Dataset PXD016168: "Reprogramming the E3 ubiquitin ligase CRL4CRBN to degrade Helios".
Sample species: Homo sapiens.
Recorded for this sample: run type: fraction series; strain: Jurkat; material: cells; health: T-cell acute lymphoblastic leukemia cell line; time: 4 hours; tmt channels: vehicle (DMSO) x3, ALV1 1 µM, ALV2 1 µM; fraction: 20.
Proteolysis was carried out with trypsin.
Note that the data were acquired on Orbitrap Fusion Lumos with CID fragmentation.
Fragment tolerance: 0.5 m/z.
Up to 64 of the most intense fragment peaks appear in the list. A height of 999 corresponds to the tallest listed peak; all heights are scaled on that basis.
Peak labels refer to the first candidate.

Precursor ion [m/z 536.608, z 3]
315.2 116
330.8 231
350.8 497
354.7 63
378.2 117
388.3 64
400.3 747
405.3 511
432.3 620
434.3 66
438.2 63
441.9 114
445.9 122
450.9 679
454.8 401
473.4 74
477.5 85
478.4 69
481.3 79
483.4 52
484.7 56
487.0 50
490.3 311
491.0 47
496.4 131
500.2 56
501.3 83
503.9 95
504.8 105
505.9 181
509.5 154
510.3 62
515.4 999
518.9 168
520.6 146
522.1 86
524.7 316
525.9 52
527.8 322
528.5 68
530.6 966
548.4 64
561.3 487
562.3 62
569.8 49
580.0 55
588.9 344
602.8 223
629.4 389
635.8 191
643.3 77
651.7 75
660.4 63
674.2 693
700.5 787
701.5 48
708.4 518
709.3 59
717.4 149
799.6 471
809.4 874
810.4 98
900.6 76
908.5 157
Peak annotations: {"432.3": "y3", "561.3": "y4", "708.4": "y5", "354.7": "y5²⁺", "809.4": "y6", "405.3": "y6²⁺", "908.5": "y7", "454.8": "y7²⁺", "490.3": "y8²⁺", "473.4": "b3", "629.4": "b5", "700.5": "b6", "350.8": "b6²⁺", "799.6": "b7", "400.3": "b7²⁺", "900.6": "b8", "450.9": "b8²⁺", "524.7": "b9²⁺", "588.9": "b10²⁺", "717.4": "b12²⁺", "445.9": "y7-H2O²⁺", "441.9": "b8-H2O²⁺", "515.4": "b9-H2O²⁺", "580.0": "b10-H2O²⁺", "562.3": "y4 13C", "701.5": "b6 13C", "709.3": "y5 13C", "810.4": "y6 13C"}
Top hit: [TMT6plex]-SGVGVAVTM[Oxidation]EPC[Carbamidomethyl]R [99%]
Mods: a TMT 6/10/11-plex tag on the N-terminus, oxidation on M9 and carbamidomethylation on C12; Calculated monoisotopic mass: 1606.8010 Da; Share of listed intensity explained: 66%; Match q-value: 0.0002; Protein: Kelch-like ECH-associated protein 1 (KEAP1, Q14145); Precursor neutral mass: 1606.802 Da; Residues the ladder does not order: S1-V3, G4-V5, P11-C12